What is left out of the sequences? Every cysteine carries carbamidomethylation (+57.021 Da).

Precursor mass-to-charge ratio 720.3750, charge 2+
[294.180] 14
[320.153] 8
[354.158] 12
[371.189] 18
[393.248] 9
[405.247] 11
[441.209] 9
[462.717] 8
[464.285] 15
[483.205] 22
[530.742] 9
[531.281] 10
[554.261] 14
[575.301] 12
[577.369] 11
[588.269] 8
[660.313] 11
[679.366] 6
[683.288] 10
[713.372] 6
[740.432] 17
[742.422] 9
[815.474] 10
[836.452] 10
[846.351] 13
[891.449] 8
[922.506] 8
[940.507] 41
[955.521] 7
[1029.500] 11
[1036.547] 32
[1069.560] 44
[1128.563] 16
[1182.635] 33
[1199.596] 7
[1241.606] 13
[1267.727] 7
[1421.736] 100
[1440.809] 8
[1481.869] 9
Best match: QELEAEYLAVFK (firm, 99%)
Mods: none
Matched intensity: 41%
Protein's organism: Homo sapiens
Precursor neutral mass: 1438.735 Da
Labelled peaks: 294.180 y2 | 371.189 b3 | 393.248 y3 | 464.285 y4 | 483.205 b4-17 | 577.369 y5 | 683.288 b6-17 | 740.432 y6 | 846.351 b7-17 | 922.506 y8-18 | 940.507 y8 | 1069.560 y9 | 1182.635 y10

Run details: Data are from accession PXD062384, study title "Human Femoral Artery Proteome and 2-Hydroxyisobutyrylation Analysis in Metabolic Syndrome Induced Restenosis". Organism of origin: Homo sapiens. Protease used: trypsin. What were the spectra measured on? timsTOF Pro. The peak lists were processed by MaxQuant, which moves fragments of known charge to their 1+ m/z.